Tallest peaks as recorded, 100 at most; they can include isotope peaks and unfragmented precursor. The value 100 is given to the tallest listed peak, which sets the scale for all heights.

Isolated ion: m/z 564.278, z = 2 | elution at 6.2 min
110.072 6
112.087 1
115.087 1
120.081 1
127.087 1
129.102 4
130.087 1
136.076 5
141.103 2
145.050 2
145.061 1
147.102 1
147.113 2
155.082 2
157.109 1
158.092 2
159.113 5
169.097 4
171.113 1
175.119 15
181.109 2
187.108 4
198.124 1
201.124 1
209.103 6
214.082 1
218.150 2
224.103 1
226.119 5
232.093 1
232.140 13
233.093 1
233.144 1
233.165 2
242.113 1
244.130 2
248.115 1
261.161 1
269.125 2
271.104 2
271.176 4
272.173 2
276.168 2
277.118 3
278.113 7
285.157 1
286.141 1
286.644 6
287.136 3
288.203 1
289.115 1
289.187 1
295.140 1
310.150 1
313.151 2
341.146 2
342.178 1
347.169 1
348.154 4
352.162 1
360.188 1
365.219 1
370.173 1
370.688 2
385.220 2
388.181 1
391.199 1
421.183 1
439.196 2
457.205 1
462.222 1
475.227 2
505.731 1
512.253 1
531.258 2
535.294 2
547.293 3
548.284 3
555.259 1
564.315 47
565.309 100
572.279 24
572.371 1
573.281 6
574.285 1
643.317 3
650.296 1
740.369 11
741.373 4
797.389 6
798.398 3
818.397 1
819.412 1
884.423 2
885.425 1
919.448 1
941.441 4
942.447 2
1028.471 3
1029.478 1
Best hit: VSGSGPAPGADGR, probability 99%
Modifications: none
Elemental formula: C45H74N16O18
Calculated monoisotopic mass: 1126.5367 Da
Stretches of unproven order: G9-A10
Peak assignments:
y6+: 572.279
y1+: 175.119
y2+: 232.140
y8+: 740.369
y9+: 797.389
y6+ 13C: 573.281
y6++: 286.644
b3-H2O+: 226.119
a2+: 159.113
b2+: 187.108
b2-H2O+: 169.097
y11+: 941.441
y8+ 13C: 741.373
y9+ 13C: 798.398
y12+: 1028.471
y7+: 643.317
y10+: 884.423
y1-NH3+: 158.092
internal-GP: 155.082
internal-PGAD: 341.146
b3+: 244.130
y5+: 475.227
y8++: 370.688
y11+ 13C: 942.447
b4-H2O+: 313.151
internal-SG: 145.061
b5-H2O+: 370.173
y12+ 13C: 1029.478
internal-SGSG: 289.115
imm. R-NH3: 112.087
y10+ 13C: 885.425
internal-GP-CO: 127.087
internal-SGP: 242.113
internal-SGS-H2O: 214.082
y6+ 13C2: 574.285
y11-H2O++: 462.222
y3+: 347.169
b5+: 388.181
y2+ 13C: 233.144
y12-H2O++: 505.731
internal-SGS: 232.093
y1-H2O+: 157.109
internal-SGP-H2O: 224.103
a5+: 360.188

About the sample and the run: The biological source of the sample is Chlamydomonas reinhardtii. Sample conditions: strain: 21gr (CC-1690, mt+); genotype: wild type; material: cilia. Proteolysis: trypsin. Instrument = Q Exactive HF; fragmentation = HCD.